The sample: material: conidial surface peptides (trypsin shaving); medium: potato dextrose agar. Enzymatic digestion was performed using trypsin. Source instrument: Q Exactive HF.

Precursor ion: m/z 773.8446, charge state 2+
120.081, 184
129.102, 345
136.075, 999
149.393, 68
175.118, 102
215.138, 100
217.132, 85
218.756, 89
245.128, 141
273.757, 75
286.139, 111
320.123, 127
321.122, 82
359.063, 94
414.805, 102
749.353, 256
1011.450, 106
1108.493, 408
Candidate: SSYTPFDTVENMR
Estimated confidence: 90%
PTMs: none
Calculated mass: 1545.6770 Da
Precursor error: -1.5 ppm
Backbone bonds with an ion: 4 of 12
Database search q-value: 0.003
Order taken from the database: S1-T4, F6-D7, T8-M12
Explained peaks: 120.081 imm(F); 136.075 imm(Y); 175.118 y1; 217.132 int. PF-CO; 245.128 int. PF; 320.123 b3-H2O; 749.353 y6; 1011.450 y8; 1108.493 y9